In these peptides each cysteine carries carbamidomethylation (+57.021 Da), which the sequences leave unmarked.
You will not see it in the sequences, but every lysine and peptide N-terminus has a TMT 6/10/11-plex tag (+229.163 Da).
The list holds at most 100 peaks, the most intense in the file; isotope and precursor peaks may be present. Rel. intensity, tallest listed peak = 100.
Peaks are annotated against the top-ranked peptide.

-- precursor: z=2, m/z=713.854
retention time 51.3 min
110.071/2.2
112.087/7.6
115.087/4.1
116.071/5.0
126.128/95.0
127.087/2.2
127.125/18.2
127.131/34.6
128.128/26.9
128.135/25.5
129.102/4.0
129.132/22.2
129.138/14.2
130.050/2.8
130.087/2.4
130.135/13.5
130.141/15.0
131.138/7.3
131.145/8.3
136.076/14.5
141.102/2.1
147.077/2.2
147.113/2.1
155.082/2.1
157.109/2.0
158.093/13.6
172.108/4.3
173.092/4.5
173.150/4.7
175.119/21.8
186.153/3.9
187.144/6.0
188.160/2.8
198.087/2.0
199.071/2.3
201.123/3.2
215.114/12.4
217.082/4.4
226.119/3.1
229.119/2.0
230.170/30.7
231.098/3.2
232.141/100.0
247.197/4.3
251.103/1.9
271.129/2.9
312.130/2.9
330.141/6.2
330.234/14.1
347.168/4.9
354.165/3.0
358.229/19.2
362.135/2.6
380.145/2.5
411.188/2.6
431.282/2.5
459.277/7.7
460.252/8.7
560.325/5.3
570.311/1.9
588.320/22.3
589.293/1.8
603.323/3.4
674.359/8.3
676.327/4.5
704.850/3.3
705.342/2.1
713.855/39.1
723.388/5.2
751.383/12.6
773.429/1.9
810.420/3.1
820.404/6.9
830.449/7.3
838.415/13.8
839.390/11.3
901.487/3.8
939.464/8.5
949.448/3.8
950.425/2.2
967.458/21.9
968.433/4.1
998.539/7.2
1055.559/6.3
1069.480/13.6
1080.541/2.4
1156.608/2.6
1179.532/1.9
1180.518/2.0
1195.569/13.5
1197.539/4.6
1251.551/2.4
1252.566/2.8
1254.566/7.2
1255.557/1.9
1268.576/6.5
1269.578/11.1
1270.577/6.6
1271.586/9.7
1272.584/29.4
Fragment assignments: y1 = 175.119, y2 = 232.141, y3 = 347.168, y4 = 460.252, y5 = 589.293, y6 = 676.327, y7 = 839.390, y8 = 968.433, y9 = 1069.480, b1 = 358.229, b2 = 459.277, b3 = 588.320, b4 = 751.383, b5 = 838.415, b6 = 967.458, b7 = 1080.541, b8 = 1195.569, y1-H2O = 157.109, y1-NH3 = 158.093, y2-NH3 = 215.114, y3-NH3 = 330.141, b3-H2O = 570.311, b5-H2O = 820.404, b6-H2O = 949.448, b6-NH3 = 950.425, a1 = 330.234, a2 = 431.282, a3 = 560.325, a4 = 723.388, a5 = 810.420, a6 = 939.464, p-H2O²⁺ = 704.850, p-NH3²⁺ = 705.342, p²⁺ = 713.855, int(SE-H2O) = 199.071, int(ID-CO) = 201.123, int(SE) = 217.082, int(ID) = 229.119, int(TE) = 231.098, int(YS) = 251.103, int(EYS-H2O) = 362.135, int(EYS) = 380.145, imm R-NH3 = 112.087, imm Y = 136.076, cleaved tag = 230.170, reporter ion = 126.128, reporter ion = 127.125, reporter ion = 127.131, reporter ion = 128.128, reporter ion = 128.135, reporter ion = 129.132, reporter ion = 129.138, reporter ion = 130.135, reporter ion = 130.141, reporter ion = 131.138, reporter ion = 131.145
Possible peptides:
* QTEYSEIDGR (0.99)
Modifications: only the fixed ones
Formula: C57[13C]4H96N15[15N]O23
Theoretical neutral mass: 1425.6939 Da
Share of listed intensity explained: 79%
Bond coverage: 9 of 9
Source protein: Lamin Dm0 (Lam, P08928)
Residues: 246-255
Precursor neutral mass: 1425.693 Da
Order not fixed by the main ion series: none

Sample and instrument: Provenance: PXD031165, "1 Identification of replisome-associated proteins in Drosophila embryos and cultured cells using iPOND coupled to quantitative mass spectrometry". The sample is from Drosophila melanogaster. Proteolysis: trypsin. Fragmentation was carried out by HCD.